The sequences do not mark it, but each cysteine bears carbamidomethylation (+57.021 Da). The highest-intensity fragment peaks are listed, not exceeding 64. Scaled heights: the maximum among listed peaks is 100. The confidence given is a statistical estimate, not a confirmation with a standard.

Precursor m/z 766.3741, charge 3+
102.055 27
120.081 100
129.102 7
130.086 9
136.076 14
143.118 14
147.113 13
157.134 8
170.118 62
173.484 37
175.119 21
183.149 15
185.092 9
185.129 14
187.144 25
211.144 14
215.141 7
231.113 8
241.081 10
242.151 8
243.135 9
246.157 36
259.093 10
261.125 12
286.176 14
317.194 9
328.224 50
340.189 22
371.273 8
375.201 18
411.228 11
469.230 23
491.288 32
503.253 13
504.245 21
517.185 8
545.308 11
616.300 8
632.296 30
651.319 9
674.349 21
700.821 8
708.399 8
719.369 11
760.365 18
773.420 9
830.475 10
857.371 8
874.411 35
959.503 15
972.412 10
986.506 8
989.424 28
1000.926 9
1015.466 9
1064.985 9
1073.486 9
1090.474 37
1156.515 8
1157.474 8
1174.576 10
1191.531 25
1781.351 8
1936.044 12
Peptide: LK(hib)YPLEEFTTDNQQEEAR
Confidence: highly likely
PTMs: hydroxyisobutyrylation on K2
Molecular formula: C100H153N25O37
Calculated mass: 2296.0859 Da
Precursor error: +6.3 ppm
Bond coverage: 14 of 17
Taxon: Mus musculus
Observed mass: 2296.100 Da
Order not fixed by the main ion series: L1-K2, P4-E6
Fragment matches:
175.119,y(1) +R
246.157,y(2) +A
375.201,y(3) +E
504.245,y(4) +E
632.296,y(5) +Q
760.365,y(6) +Q
874.411,y(7) +N
989.424,y(8) +D
1090.474,y(9) +T
1191.531,y(10) +T
328.224,b(2) +LK(hib)
491.288,b(3) +Y
830.475,b(6) +PLE
959.503,b(7) +E
857.371,y(7)-NH3
972.412,y(8)-NH3
183.149,internal PL-CO
211.144,internal PL
215.141,internal LE-CO
241.081,internal EE-H2O
243.135,internal LE
259.093,internal EE
261.125,internal YP
340.189,internal PLE
469.230,internal PLEE
503.253,internal YPLE
616.300,internal PLEEF
102.055,E immonium
120.081,F immonium
136.076,Y immonium

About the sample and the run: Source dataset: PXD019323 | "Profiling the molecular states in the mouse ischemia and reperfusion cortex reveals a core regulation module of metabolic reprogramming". Sample source (organism): Mus musculus. The protein sample was treated with trypsin for digestion. Acquisition: HCD on Q Exactive Plus.